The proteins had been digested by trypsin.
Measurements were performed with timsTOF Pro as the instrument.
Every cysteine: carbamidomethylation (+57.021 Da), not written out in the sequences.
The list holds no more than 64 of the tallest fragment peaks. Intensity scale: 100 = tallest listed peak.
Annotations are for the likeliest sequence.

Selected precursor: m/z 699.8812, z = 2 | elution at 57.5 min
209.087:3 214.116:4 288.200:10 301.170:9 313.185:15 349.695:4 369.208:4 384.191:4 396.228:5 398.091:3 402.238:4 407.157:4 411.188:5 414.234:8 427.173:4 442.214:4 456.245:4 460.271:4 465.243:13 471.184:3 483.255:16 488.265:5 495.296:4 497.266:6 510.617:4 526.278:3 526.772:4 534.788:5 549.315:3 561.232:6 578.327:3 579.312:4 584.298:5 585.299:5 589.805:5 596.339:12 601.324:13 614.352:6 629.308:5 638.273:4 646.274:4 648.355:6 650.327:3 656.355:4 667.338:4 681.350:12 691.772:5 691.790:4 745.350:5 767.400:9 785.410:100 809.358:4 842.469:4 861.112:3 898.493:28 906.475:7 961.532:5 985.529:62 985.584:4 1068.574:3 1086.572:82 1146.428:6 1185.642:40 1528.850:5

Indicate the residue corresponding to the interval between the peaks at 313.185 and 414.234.
The gap amounts to 101.049; the matching residue is threonine (T) at residue mass 101.048.

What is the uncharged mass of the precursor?
1397.748 Da, which is the difference m/z − 1.00728 multiplied by 2.

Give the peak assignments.
b2 = 214.116 | y2 = 288.200 | b3 = 313.185 | y6²⁺ = 349.695 | b4-H2O = 396.228 | internal PPTD = 411.188 | b4 = 414.234 | b5-H2O = 483.255 | y10-H2O²⁺ = 534.788 | y5-NH3 = 584.298 | b6-H2O = 596.339 | y5 = 601.324 | b6 = 614.352 | y6-NH3 = 681.350 | y7-H2O = 767.400 | y7 = 785.410 | y8 = 898.493 | y9 = 985.529 | y10-H2O = 1068.574 | y10 = 1086.572 | y11 = 1185.642

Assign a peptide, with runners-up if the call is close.
NVVTSLSPPTDLR
How sure: 0.99

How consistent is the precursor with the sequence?
theoretical_mz=699.8830; error=-2.6 ppm.

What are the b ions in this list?
b2, b3, b4 and b6.

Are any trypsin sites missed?
It has none.